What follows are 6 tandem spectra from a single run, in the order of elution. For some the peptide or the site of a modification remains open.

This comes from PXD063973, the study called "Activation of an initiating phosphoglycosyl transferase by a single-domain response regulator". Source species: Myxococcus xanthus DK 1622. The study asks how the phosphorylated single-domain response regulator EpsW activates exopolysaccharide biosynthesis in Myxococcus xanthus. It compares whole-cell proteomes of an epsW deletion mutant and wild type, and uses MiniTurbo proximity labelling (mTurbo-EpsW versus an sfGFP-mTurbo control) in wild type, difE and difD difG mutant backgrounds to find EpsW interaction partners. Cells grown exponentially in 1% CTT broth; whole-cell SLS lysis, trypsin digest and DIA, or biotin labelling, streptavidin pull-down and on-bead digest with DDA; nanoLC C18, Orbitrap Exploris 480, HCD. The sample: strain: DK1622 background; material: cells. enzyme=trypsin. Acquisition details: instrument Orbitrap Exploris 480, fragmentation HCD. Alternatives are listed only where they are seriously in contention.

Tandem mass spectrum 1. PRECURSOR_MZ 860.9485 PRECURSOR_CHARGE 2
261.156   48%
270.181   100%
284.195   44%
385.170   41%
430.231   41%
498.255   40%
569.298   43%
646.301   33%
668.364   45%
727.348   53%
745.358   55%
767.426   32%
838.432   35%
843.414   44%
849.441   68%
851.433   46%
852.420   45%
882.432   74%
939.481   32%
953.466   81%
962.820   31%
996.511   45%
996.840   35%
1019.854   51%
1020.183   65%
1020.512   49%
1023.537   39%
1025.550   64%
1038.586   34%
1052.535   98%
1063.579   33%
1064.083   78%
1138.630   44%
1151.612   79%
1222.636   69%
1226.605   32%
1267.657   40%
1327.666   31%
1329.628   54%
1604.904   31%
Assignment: TPDALAVVAGAESVTYR via the M+1 peak (90%)
What each peak is:
ion	m/z
internal AVV	270.181
y10	1052.535
y9	953.466
y11	1151.612
y8	882.432
y12	1222.636
parent-H2O 2+	851.433
b7	668.364
internal LAV	284.195
b6	569.298
b4	385.170
b5	498.255
b8	767.426

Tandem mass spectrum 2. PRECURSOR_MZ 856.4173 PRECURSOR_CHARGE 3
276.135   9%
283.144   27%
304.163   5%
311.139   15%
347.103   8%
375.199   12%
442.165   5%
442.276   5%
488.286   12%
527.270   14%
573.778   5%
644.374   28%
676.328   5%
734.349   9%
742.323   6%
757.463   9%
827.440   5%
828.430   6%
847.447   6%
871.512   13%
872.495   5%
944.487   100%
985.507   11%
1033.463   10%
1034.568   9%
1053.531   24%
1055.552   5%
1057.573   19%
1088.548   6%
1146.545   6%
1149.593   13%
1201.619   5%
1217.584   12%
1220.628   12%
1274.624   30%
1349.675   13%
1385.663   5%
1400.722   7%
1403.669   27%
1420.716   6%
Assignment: FQSALEADGNLAEADYNLGVLAER via the M+1 peak (99%)
What each peak is:
ion	m/z
y6	644.374
y13-NH3	1403.669
y10	1149.593
y12	1349.675
y8	871.512
y11	1220.628
y4	488.286
y3	375.199
b12	1217.584
b10	1033.463
y9	1034.568
y7	757.463
b2	276.135
y13	1420.716
b11	1146.545
b6	676.328
y2	304.163

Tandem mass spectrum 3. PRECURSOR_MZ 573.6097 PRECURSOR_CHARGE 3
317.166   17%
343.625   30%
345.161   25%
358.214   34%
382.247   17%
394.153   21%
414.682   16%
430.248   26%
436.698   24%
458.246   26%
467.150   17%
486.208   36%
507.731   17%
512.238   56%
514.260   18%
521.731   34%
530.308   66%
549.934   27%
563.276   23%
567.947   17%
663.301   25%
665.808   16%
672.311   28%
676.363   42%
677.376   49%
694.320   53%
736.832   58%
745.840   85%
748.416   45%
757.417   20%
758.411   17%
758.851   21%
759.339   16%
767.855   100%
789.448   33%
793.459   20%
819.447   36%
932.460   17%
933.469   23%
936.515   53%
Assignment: ALFGSGDTIAAFGLNAR, carrying a calcium ion in place of two protons (+37.947 Da) at an undetermined site (40%) / something else (60%)
What each peak is:
ion	m/z
y15 2+	767.855
y5	530.308
y15 3+	512.238
y14 2+	694.320
y6	677.376
y7	748.416
y8	819.447
y16 3+	549.934
b5-H2O	458.246
y15-H2O 2+	758.851
y13 2+	665.808
y15-NH3 2+	759.339

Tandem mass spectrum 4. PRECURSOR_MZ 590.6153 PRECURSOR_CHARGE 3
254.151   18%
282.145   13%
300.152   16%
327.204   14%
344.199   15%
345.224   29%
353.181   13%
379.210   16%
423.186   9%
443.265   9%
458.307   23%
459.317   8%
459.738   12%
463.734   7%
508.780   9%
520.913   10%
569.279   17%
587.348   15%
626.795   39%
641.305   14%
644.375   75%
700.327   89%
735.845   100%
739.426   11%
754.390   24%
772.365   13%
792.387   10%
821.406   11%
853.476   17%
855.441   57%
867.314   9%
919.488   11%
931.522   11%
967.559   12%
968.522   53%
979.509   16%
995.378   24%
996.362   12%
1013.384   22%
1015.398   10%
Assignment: EGIAFDDDAGLGELLGR and a sodium ion in place of a proton (+21.982 Da), position not fixed by the fragments (90%)
What each peak is:
ion	m/z
y14 2+	735.845
y13 2+	700.327
y6	644.375
y12 2+	626.795
y3	345.224
b10-H2O	995.378
y4	458.307
b10	1013.384
y11 2+	569.279
b3	300.152
y5	587.348
b4-H2O	353.181
b3-H2O	282.145
y15 2+	792.387
b8-H2O	867.314
y9 2+	443.265

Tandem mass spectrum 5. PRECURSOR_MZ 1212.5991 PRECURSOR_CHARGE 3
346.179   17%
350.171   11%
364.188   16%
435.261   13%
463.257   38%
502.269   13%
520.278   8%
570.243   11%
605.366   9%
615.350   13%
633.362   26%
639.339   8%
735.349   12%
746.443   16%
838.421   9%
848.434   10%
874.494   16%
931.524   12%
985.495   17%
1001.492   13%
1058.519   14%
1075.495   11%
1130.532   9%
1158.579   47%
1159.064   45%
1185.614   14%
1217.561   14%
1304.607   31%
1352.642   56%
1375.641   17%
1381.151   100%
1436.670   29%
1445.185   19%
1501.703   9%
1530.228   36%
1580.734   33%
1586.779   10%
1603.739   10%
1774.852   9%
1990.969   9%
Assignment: ISYVLGLQGPC[Carbamidomethyl]MPIDTAC[Carbamidomethyl]SSSLVSLHLAC[Carbamidomethyl]ESLR via the M+1 peak (90%)
What each peak is:
ion	m/z
y25 2+	1381.151
y24 2+	1352.642
y21 2+	1158.579
b4	463.257
y28 2+	1530.228
y26-NH3 2+	1436.670
b6	633.362
y26 2+	1445.185
y8	985.495
b3-H2O	346.179
b7	746.443
b3	364.188
b8	874.494
y10	1185.614
a4	435.261
b6-H2O	615.350
y6	735.349
b9	931.524
internal SYV	350.171
y7	848.434
y29 2+	1586.779
y18	1990.969
a6	605.366
y27 2+	1501.703

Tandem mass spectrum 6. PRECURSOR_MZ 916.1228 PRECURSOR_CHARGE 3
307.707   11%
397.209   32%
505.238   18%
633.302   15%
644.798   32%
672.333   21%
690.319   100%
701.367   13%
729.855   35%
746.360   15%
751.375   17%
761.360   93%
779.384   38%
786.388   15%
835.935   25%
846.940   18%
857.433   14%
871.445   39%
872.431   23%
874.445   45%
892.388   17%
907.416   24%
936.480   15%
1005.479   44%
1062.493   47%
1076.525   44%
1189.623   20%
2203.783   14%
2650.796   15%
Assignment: GIPQADHEDVPALDVLAMIAGQGDASR (90%)
What each peak is:
ion	m/z
y7	690.319
y8	761.360
b10	1062.493
y9	874.445
y10	1005.479
y11	1076.525
b17 2+	871.445
b15 2+	779.384
b14 2+	729.855
internal PALD	397.209
b16 2+	835.935
b13 2+	672.333
y12	1189.623
y5	505.238
y6	633.302
y9-NH3	857.433